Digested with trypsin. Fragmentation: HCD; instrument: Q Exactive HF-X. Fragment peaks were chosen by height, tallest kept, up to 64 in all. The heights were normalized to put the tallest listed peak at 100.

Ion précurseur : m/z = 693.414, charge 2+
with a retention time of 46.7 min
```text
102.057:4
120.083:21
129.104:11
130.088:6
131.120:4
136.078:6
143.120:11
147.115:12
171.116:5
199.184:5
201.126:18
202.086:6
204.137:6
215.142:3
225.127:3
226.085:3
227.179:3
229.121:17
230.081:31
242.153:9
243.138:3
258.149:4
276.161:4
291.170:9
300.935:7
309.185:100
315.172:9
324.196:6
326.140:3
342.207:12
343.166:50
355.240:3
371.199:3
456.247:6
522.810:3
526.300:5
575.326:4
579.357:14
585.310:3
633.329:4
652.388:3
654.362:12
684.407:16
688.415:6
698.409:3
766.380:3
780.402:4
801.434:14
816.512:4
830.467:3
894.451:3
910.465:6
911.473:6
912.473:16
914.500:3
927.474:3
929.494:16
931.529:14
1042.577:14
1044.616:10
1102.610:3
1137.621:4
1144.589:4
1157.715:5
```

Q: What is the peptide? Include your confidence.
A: EVLLDKLNGISGK - near certain

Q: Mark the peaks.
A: a1 (102.057), y1-H2O (129.104), y1-NH3 (130.088), y1 (147.115), a2 (201.126), y2 (204.137), b2 (229.121), int. GIS (258.149), y3 (291.170), int. GISG (315.172), b3-H2O (324.196), b3 (342.207), y10++ (522.810), y6 (575.326), y11++ (579.357), p-H2O++ (684.407), y7 (688.415), b6 (698.409), y8 (816.512), y9-NH3 (914.500), y9 (931.529), y10 (1044.616), y11 (1157.715)
Further peaks fit a co-eluting peptide: NDLIQFGAHLEK, charge 2, m/z 692.87; its peaks: b2 (230.081), y2 (276.161), b3 (343.166), y6 (654.362), y7 (801.434), y8 (929.494), y9 (1042.577)